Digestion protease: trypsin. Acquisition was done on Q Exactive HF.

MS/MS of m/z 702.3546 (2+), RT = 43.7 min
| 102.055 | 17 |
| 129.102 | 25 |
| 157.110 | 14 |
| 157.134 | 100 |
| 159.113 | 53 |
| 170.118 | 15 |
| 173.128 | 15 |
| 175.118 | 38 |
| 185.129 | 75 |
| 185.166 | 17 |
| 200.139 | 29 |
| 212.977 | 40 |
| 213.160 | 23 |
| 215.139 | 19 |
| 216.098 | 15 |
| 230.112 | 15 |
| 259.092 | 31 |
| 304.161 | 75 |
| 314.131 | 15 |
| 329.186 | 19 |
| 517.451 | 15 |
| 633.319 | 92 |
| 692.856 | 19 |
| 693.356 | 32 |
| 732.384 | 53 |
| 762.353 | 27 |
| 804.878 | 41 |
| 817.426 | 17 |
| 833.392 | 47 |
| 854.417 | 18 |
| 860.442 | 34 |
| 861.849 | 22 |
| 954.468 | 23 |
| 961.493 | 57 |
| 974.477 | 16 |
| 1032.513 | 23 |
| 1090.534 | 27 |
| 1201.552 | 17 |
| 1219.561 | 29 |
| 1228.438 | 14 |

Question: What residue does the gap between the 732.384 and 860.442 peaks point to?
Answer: Taking the difference yields 128.058, in agreement with glutamine (Q), residue mass 128.059.

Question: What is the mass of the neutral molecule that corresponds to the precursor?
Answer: 1402.695 Da, obtained as 2 × (m/z − 1.00728).

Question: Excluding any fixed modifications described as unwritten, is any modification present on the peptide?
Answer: No, there is none to report.

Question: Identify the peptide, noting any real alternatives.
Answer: ALEETQVTLDER
Match confidence: 0.99

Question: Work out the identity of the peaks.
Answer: 175.118 y1 | 304.161 y2 | 633.319 y5 | 732.384 y6 | 860.442 y7 | 961.493 y8 | 1090.534 y9 | 185.129 b2 | 157.110 y1-H2O | 854.417 b8-H2O | 157.134 a2 | 215.139 int(TL) | 230.112 int(TQ) | 259.092 int(EE) | 102.055 imm. E

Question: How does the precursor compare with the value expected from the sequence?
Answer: The theoretical value, m/z 702.3543, yields a relative error of +0.5 ppm.

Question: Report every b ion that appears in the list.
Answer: b2.

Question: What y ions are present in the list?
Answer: y1, y2, y5, y6, y7, y8 and y9.

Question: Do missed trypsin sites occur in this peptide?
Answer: Missed cleavages: none.